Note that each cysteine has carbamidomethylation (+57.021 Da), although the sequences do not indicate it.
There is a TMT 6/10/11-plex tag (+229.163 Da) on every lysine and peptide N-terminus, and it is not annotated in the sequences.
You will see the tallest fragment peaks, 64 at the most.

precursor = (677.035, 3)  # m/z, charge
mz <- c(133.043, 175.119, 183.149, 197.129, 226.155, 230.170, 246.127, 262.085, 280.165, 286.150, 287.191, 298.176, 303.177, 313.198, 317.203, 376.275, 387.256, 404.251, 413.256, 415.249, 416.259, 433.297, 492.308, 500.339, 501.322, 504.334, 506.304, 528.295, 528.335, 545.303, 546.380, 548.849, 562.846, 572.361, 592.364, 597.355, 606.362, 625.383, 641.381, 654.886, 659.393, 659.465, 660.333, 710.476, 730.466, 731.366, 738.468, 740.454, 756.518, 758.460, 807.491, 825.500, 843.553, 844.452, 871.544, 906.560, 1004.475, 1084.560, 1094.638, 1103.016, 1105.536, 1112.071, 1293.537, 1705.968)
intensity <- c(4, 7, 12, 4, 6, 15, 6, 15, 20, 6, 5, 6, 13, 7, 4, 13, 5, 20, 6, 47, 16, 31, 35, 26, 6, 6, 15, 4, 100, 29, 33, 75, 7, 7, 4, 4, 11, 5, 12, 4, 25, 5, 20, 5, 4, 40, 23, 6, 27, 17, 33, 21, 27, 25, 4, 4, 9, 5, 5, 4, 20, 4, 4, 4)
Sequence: GQLPISVTCIADEIGAR
Assignment confidence: high
Chemical formula: C84[13C]4H150N23[15N]O28S
Monoisotopic mass: 2028.0877 Da
Share of listed intensity explained: 52%
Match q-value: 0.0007
Source protein: C-type lectin domain family 14 member A (CLEC14A, Q86T13)
Location: 218-234
Species: Homo sapiens
Explained peaks: 133.043 = immonium C(cam), 175.119 = y1, 230.170 = cleaved tag, 262.085 = int TC, 280.165 = int PIS-H2O, 286.150 = y3-NH3, 287.191 = b1, 298.176 = int PIS, 303.177 = y3, 387.256 = a2, 415.249 = b2, 416.259 = y4, 500.339 = a3, 528.335 = b3, 545.303 = y5, 625.383 = b4, 660.333 = y6, 710.476 = a5, 731.366 = y7, 738.468 = b5, 807.491 = b6-H2O, 825.500 = b6, 844.452 = y8, 906.560 = b7-H2O, 1004.475 = y9, 1105.536 = y10

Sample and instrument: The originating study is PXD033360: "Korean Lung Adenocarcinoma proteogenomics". Species sampled: Homo sapiens. Sample details: material: lung tissue; clinical group: never-smoker lung adenocarcinoma without EGFR or ALK alteration; extract: tryptic peptides, high-pH reversed-phase fraction, global proteome; fraction: 22. The peptides come from proteins digested with trypsin. MS2 spectra: HCD, acquired on Q Exactive.